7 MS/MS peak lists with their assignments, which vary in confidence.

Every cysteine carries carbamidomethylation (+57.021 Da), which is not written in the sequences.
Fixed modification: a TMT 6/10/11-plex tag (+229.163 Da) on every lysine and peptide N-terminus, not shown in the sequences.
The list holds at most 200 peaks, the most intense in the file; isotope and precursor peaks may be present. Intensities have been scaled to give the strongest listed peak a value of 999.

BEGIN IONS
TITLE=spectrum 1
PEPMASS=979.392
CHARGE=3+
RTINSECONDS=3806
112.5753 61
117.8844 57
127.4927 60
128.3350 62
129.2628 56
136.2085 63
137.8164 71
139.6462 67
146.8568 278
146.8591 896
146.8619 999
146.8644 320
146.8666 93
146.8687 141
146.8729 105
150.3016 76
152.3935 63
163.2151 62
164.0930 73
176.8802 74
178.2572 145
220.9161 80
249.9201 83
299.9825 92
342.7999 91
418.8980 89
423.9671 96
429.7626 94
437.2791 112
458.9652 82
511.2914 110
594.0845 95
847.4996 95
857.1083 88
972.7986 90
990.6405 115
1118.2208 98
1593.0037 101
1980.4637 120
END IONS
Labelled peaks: none
Matches: no confident match
Precursor neutral mass: 2935.154 Da

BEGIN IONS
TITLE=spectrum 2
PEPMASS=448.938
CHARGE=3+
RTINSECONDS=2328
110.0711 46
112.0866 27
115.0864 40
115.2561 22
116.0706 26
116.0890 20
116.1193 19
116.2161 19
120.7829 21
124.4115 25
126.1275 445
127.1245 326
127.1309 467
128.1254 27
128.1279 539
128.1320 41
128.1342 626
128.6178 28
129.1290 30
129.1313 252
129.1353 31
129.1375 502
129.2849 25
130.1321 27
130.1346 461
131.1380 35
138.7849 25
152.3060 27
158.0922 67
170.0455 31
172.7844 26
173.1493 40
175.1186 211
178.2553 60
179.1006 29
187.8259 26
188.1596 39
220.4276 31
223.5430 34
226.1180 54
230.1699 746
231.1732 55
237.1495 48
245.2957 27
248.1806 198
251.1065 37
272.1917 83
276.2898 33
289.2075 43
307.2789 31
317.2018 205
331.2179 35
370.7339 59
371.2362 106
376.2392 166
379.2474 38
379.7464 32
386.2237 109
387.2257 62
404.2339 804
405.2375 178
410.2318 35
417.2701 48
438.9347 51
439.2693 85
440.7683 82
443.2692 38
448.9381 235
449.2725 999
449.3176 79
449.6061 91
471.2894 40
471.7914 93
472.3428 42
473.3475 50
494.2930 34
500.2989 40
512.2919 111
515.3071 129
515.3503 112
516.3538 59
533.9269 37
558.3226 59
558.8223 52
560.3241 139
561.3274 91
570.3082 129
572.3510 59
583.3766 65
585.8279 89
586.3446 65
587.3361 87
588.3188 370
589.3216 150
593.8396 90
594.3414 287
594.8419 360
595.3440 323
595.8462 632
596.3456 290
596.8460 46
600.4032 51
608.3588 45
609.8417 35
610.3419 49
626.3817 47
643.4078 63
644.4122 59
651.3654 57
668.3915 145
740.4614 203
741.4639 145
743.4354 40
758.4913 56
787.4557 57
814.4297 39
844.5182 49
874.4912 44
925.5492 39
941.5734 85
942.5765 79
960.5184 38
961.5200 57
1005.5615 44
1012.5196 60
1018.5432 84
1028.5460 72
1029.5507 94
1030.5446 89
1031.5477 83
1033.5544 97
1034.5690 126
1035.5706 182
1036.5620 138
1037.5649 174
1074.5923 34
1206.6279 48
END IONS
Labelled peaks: 175.1186 -> y1+ | 379.2474 -> y4++ | 844.5182 -> y5+ | 941.5734 -> y6+ | 471.2894 -> y6++ | 317.2018 -> b1+ | 404.2339 -> b2+ | 588.3188 -> b4+ | 158.0922 -> y1-NH3+ | 515.3503 -> y2-NH3+ | 643.4078 -> y3-NH3+ | 740.4614 -> y4-NH3+ | 370.7339 -> y4-NH3++ | 386.2237 -> b2-H2O+ | 570.3082 -> b4-H2O+ | 289.2075 -> a1+ | 376.2392 -> a2+ | 560.3241 -> a4+ | 448.9381 -> prec+++ | 583.3766 -> int PQK | 112.0866 -> imm R-NH3 | 230.1699 -> tag ion | 126.1275 -> reporter ion | 127.1245 -> reporter ion | 127.1309 -> reporter ion | 128.1254 -> reporter ion | 128.1279 -> reporter ion | 128.1320 -> reporter ion | 128.1342 -> reporter ion | 129.1290 -> reporter ion | 129.1313 -> reporter ion | 129.1353 -> reporter ion | 129.1375 -> reporter ion | 130.1321 -> reporter ion | 130.1346 -> reporter ion | 131.1380 -> reporter ion | 231.1732 -> tag ion iso1 | 379.7464 -> y4++ iso1 | 387.2257 -> b2-H2O+ iso1 | 405.2375 -> b2+ iso1 | 516.3538 -> y2-NH3+ iso1 | 561.3274 -> a4+ iso1 | 589.3216 -> b4+ iso1 | 741.4639 -> y4-NH3+ iso1 | 942.5765 -> y6+ iso1
Matches:
- SSPSPQKR (prob. 0.85)
- something else (prob. 0.15)
PTMs: only the fixed ones; Theoretical neutral mass: 1343.7927 Da; Precursor neutral mass: 1343.792 Da

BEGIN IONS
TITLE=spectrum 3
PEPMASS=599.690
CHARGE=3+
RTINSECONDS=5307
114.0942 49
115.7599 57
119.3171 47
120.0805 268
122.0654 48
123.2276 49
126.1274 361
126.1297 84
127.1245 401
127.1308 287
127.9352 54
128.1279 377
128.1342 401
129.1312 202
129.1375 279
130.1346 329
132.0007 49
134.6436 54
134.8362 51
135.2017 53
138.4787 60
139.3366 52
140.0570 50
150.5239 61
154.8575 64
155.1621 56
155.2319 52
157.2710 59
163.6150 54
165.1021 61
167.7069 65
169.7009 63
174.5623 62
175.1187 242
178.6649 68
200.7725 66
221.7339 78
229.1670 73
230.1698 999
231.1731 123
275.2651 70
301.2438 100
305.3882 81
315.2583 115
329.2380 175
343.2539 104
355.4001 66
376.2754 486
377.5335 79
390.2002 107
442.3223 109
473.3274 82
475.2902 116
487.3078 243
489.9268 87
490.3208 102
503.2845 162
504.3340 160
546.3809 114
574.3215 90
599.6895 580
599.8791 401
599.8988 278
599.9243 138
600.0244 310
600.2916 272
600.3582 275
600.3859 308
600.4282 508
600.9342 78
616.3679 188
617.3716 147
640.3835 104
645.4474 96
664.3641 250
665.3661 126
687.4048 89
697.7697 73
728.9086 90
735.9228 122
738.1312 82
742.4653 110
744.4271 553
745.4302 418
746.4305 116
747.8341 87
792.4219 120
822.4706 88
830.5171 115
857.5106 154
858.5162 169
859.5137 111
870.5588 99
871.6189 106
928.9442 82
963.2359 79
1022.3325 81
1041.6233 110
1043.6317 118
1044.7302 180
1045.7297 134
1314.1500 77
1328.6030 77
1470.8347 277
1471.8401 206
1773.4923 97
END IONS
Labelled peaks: none
Matches: unassigned
Precursor neutral mass: 1796.048 Da

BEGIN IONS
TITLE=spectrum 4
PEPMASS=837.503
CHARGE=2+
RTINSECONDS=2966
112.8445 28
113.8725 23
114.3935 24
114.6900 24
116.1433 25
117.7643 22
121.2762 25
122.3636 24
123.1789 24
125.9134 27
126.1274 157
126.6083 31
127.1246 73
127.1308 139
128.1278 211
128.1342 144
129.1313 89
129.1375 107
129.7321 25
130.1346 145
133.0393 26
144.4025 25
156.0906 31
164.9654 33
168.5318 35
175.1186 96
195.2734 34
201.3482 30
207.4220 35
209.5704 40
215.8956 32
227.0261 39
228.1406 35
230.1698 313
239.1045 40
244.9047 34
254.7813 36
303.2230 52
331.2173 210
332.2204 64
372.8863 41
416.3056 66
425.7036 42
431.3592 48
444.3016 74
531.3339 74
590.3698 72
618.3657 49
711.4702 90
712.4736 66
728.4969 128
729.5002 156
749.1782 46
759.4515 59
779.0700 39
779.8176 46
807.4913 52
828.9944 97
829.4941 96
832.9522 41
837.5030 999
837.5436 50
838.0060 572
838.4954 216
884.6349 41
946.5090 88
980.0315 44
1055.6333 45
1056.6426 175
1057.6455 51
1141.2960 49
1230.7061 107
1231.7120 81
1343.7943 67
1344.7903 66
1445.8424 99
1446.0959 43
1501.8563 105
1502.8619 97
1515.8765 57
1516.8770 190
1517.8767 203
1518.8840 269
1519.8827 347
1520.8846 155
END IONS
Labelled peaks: none
Matches: not identified
Precursor neutral mass: 1672.991 Da

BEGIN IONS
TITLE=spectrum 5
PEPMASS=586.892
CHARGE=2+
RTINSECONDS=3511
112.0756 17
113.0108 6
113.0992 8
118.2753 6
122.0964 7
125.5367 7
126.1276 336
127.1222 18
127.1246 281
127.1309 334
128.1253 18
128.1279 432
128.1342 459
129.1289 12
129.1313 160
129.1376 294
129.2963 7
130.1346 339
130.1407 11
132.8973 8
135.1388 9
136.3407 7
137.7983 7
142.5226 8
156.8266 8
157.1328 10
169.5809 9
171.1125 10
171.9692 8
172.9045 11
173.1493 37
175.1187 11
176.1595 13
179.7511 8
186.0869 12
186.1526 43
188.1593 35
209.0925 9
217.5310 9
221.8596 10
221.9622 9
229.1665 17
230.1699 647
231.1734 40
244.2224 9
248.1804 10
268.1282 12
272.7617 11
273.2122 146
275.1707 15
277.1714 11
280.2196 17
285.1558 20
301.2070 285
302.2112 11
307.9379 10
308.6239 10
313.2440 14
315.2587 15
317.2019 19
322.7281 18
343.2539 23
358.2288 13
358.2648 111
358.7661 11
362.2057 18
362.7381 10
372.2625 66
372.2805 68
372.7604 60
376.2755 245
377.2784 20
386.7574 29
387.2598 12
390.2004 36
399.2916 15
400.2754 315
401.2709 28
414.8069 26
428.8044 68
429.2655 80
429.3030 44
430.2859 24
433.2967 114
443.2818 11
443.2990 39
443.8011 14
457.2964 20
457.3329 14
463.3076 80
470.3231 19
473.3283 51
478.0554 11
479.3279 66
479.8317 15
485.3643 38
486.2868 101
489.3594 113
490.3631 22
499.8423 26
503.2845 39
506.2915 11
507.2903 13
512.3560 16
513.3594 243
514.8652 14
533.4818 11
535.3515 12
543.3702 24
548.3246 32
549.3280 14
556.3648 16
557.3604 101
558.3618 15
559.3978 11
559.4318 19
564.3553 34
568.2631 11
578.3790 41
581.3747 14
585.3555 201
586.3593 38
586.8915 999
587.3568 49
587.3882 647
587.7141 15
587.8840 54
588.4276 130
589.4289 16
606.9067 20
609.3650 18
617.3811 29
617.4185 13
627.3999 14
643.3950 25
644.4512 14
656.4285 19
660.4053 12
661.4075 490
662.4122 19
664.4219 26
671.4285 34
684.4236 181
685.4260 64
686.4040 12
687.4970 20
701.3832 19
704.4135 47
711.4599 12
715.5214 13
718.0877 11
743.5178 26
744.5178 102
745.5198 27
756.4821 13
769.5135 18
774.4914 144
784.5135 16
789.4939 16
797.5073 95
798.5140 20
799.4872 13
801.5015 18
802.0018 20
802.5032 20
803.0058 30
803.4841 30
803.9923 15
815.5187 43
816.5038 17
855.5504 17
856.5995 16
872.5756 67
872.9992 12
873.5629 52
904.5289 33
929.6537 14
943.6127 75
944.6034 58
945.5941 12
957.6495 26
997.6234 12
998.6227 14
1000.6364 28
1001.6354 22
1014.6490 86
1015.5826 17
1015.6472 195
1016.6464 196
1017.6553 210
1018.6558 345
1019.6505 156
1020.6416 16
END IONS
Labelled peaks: 376.2755 -> y1+ | 489.3594 -> y2+ | 687.4970 -> y4+ | 744.5178 -> y5+ | 872.5756 -> y6+ | 301.2070 -> b1+ | 429.2655 -> b2+ | 486.2868 -> b3+ | 684.4236 -> b5+ | 797.5073 -> b6+ | 358.2648 -> y1-H2O+ | 855.5504 -> y6-NH3+ | 273.2122 -> a1+ | 401.2709 -> a2+ | 656.4285 -> a5+ | 769.5135 -> a6+ | 578.3790 -> prec-NH3++ | 586.8915 -> prec++ | 285.1558 -> int QGV | 230.1699 -> tag ion | 126.1276 -> reporter ion | 127.1222 -> reporter ion | 127.1246 -> reporter ion | 127.1309 -> reporter ion | 128.1253 -> reporter ion | 128.1279 -> reporter ion | 128.1342 -> reporter ion | 129.1289 -> reporter ion | 129.1313 -> reporter ion | 129.1376 -> reporter ion | 130.1346 -> reporter ion | 130.1407 -> reporter ion | 231.1734 -> tag ion iso1 | 302.2112 -> b1+ iso1 | 377.2784 -> y1+ iso1 | 490.3631 -> y2+ iso1 | 587.3882 -> prec++ iso1 | 587.8840 -> prec++ iso2 | 685.4260 -> b5+ iso1 | 745.5198 -> y5+ iso1 | 798.5140 -> b6+ iso1
Matches:
- AQGVVLK (prob. 0.75)
- something else (prob. 0.25)
Precursor neutral mass: 1171.769 Da

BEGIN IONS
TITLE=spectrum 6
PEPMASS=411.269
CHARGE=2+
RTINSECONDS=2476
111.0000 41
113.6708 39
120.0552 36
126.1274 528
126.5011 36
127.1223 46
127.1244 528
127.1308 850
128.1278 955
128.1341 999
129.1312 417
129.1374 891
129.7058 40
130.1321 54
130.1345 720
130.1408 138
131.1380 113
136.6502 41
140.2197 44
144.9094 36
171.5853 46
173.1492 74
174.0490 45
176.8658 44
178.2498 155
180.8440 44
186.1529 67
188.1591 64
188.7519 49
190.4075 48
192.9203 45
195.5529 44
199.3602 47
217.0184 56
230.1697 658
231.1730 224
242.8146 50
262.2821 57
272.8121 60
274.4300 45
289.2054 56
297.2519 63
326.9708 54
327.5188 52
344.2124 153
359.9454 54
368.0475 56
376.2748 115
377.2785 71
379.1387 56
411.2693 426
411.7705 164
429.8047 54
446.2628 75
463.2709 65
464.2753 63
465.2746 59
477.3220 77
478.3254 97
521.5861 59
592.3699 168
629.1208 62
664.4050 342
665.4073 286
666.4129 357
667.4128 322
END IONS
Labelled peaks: none
Matches: not identified
Precursor neutral mass: 820.523 Da

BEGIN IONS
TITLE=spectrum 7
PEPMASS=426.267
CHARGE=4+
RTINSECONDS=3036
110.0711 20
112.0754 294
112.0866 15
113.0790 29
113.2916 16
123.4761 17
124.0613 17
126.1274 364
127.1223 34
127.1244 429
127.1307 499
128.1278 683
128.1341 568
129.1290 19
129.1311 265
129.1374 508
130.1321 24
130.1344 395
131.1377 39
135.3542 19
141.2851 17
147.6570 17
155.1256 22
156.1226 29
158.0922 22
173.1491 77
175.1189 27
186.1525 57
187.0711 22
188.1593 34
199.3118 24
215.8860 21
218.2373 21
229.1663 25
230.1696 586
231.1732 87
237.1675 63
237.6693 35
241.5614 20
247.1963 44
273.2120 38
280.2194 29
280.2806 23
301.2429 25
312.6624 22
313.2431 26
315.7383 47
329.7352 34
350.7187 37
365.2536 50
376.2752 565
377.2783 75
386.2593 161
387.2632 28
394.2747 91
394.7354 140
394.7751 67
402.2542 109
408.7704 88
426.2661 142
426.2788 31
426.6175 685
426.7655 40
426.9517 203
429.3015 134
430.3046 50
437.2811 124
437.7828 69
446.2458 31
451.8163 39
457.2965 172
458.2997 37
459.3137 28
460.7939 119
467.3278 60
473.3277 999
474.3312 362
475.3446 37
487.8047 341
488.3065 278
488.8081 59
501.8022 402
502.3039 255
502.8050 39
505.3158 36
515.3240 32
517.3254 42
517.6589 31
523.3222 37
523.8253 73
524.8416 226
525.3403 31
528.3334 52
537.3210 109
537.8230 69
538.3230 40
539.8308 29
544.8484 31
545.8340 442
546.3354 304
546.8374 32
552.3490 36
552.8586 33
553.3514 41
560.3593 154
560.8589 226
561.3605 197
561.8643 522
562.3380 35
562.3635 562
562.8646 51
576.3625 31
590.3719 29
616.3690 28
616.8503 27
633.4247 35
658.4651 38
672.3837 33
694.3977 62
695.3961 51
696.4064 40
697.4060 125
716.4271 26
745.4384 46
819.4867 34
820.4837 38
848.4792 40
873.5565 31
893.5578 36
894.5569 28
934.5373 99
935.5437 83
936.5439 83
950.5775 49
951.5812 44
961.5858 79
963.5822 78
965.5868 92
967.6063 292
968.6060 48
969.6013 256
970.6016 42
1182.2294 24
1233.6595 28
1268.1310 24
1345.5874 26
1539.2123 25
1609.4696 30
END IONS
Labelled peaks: none
Matches: no confident match
Precursor neutral mass: 1701.039 Da

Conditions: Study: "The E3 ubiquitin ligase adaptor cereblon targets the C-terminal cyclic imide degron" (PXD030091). Organisms in this study: Homo sapiens and Bos taurus. Sample conditions: strain: MM.1S; material: cells. Digestion was done with trypsin. MS instrument: Orbitrap Fusion Lumos | fragmentation: HCD.